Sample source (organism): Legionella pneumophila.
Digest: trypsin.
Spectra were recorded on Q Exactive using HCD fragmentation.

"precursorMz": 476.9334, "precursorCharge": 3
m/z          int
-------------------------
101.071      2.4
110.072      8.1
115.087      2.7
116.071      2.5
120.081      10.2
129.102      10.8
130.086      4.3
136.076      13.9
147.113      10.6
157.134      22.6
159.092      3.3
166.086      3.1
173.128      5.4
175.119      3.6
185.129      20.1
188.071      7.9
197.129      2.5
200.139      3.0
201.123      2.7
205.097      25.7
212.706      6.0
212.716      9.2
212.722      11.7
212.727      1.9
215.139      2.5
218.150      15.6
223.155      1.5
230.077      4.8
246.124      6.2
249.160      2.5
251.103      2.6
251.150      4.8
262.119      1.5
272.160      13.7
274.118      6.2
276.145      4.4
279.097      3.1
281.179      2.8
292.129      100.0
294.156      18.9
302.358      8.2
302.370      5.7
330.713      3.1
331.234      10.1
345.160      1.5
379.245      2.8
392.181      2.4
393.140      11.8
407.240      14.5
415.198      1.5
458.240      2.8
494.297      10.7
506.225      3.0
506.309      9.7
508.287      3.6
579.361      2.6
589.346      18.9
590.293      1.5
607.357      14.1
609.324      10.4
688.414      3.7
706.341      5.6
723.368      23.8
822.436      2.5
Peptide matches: {"GVHIVTVNDYLAK": "firm"}
Modifications: none | Theoretical neutral mass: 1427.7773 Da | Error: +0.8 ppm | Intensity explained: 43% | Bonds covered: 10 of 12 | Taxon: Legionella pneumophila
What each peak is: 110.072 = H immonium, 129.102 = a2, 130.086 = y1-NH3, 136.076 = Y immonium, 147.113 = y1, 200.139 = y2-H2O, 201.123 = y2-NH3, 218.150 = y2, 276.145 = b3-H2O, 294.156 = b3, 331.234 = y3, 379.245 = a4, 392.181 = internal DYL, 393.140 = internal NDY, 407.240 = b4, 494.297 = y4, 506.225 = internal NDYL, 506.309 = b5, 579.361 = a6, 589.346 = b6-H2O, 607.357 = b6, 609.324 = y5, 688.414 = b7-H2O, 706.341 = y6-NH3, 723.368 = y6, 822.436 = y7